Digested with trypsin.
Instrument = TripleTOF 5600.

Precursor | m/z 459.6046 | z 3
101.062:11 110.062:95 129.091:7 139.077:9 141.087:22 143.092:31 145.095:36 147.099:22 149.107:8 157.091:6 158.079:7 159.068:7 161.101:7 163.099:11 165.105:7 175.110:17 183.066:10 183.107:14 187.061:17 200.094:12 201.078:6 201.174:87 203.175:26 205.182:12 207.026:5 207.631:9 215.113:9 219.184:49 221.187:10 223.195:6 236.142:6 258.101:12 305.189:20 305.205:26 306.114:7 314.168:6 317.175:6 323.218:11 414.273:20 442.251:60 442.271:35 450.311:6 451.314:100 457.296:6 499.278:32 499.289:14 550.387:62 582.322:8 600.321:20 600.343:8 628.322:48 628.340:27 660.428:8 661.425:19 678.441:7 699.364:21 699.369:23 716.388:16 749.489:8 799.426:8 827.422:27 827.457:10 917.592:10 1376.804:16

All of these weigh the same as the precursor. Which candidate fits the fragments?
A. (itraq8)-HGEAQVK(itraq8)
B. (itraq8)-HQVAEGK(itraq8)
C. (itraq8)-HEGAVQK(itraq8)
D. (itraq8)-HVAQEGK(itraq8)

A.

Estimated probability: 90%
Fragment annotation: a1 at 414.273 | b1 at 442.271 | y1 at 451.314 | b2 at 499.289 | y2 at 550.387 | a3 at 600.343 | b3 at 628.340 | y3-H2O at 660.428 | y3-NH3 at 661.425 | y3 at 678.441 | b4 at 699.369 | y4 at 749.489 | b5 at 827.422 | precursor at 1376.804